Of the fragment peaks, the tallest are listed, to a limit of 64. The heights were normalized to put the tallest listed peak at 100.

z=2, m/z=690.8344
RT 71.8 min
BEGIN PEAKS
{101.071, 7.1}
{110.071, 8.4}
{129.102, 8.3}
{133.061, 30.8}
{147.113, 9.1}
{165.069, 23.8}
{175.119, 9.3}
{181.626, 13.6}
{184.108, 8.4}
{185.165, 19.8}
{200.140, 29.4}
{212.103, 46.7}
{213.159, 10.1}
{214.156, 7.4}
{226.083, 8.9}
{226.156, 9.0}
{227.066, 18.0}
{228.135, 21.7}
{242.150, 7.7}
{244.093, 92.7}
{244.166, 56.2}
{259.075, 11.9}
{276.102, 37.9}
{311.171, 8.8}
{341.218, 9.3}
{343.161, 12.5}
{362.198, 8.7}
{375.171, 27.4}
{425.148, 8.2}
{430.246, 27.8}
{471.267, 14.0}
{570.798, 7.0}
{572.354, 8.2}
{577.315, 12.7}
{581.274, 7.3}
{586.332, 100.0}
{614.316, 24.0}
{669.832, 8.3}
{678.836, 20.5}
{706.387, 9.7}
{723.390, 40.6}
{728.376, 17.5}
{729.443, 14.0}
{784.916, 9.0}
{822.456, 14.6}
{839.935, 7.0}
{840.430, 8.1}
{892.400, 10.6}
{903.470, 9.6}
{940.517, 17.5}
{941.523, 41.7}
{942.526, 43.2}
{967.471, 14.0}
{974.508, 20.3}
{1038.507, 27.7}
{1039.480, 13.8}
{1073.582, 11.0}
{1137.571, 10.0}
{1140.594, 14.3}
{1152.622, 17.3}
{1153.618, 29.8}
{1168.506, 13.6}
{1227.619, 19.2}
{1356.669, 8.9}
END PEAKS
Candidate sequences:
1) DQVANM[Oxidation]YLWPK, 0.99
PTMs: oxidation on M6
Molecular formula: C63H93N15O18S
Monoisotopic mass: 1379.6544 Da
Precursor error: -0.1 ppm
Intensity explained: 29%
Bonds covered: 7 of 10
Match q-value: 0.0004
Observed mass: 1379.654 Da
Peaks accounted for:
  101.071 Q immonium
  129.102 y_1-H2O
  147.113 y_1
  226.083 b_2-H2O
  226.156 y_2-H2O
  227.066 b_2-NH3
  244.093 b_2
  244.166 y_2
  343.161 b_3
  425.148 int NM[Oxidation]Y
  430.246 y_3
  706.387 y_5
  903.470 y_7-CH4SO
  967.471 y_7
  974.508 y_8-CH4SO
  1038.507 y_8
  1073.582 y_9-CH4SO
  1137.571 y_9

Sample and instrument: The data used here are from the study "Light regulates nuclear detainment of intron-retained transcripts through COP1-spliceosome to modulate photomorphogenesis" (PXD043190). Organism of origin: Arabidopsis thaliana. Recorded for this sample: genotype: DCS3 overexpression (HA tag); treatment: immunoprecipitation bait DCS3 (HA tag). Enzyme used for proteolysis: trypsin. Spectra from Orbitrap Fusion, fragmentation method HCD.